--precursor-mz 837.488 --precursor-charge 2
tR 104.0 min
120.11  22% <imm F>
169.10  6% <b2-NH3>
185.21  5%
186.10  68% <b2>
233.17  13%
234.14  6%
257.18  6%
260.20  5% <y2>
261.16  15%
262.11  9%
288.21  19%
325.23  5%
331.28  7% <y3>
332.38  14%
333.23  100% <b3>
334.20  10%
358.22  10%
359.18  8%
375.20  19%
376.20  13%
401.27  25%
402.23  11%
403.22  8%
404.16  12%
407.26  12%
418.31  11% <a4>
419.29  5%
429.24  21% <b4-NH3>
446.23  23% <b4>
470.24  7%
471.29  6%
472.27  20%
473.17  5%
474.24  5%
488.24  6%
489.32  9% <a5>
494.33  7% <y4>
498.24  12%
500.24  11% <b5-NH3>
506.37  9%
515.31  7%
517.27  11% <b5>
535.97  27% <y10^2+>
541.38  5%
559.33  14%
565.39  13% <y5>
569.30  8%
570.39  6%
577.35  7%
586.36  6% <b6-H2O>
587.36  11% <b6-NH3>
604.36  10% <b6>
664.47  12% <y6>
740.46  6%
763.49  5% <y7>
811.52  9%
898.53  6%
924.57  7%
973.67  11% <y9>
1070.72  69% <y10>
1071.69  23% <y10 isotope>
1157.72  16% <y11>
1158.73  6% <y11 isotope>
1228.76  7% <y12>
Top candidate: ANFLASPPLVVAYALK - secure, 99%
Theoretical neutral mass: 1672.9552 Da
Explained intensity: 58%
Bond coverage: 12 of 15
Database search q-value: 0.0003

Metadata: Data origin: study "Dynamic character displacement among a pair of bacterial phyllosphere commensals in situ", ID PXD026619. The study's record names Rhizobium sp. Leaf68 and Sphingomonas sp. Leaf257. Peptides were produced with trypsin as the protease. Acquired on Orbitrap Fusion with HCD. Expect fragment mass errors of up to 0.5 m/z.